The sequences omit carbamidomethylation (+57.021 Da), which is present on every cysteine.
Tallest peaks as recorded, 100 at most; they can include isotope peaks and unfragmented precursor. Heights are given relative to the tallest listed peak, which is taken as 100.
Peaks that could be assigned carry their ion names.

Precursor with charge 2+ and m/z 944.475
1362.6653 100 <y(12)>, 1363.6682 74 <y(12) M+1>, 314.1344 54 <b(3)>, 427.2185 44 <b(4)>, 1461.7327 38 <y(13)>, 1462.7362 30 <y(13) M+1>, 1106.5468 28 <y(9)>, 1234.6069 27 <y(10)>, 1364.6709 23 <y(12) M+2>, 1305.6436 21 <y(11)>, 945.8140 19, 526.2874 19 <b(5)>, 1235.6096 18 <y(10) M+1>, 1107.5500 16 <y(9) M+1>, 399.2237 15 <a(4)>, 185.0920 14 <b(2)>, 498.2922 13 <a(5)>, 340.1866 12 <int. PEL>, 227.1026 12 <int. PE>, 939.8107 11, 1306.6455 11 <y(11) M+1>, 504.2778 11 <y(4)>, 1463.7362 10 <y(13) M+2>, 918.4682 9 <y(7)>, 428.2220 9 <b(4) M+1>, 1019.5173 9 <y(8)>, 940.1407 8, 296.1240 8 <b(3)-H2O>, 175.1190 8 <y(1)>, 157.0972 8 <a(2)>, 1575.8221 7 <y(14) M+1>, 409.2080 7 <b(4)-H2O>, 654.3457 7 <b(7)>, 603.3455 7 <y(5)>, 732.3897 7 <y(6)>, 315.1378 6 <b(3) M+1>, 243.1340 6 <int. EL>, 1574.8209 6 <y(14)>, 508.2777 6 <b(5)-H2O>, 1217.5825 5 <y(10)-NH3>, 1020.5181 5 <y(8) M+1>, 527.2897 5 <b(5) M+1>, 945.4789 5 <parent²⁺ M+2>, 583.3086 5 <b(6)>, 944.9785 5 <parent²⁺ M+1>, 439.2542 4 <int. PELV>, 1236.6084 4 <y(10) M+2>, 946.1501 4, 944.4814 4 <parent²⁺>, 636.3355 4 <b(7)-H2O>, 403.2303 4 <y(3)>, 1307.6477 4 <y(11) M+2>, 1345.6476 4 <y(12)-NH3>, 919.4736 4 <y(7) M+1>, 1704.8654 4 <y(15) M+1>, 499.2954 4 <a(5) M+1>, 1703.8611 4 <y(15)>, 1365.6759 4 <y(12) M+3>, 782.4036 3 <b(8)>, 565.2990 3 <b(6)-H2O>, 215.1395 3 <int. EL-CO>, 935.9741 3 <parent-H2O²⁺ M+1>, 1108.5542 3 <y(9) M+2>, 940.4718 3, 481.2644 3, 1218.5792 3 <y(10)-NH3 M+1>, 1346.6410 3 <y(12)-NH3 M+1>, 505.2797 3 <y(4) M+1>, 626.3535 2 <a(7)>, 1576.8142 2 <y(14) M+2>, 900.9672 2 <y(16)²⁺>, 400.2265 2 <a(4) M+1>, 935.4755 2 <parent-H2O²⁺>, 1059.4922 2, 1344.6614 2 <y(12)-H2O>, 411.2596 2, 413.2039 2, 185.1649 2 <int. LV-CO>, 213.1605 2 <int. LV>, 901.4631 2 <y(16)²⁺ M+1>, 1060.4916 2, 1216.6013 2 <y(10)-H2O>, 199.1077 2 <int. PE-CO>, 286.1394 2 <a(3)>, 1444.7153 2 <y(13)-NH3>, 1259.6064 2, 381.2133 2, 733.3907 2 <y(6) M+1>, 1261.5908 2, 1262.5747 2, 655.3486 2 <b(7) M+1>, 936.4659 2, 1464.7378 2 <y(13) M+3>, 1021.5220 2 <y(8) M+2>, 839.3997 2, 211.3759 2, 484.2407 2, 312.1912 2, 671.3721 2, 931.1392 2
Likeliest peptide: SPELVGAQSTWEVTVER
Posterior probability: 0.99
Alternative assignments: -
Calculated mass: 1886.9374 Da
Explained intensity: 92%

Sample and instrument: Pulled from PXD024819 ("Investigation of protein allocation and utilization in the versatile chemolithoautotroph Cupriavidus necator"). The sample analysed here came from Cupriavidus necator H16. Sample conditions: strain: H16 (DSM 428); genome: GCA_000009285.2; material: whole cells; setting: chemostat steady state; medium: minimal medium, ammonium limitation (fructose carbon source); dilution rate: 0.20 per hour. The proteins underwent trypsin digestion. Mass spectrometer Q Exactive HF, fragmentation HCD.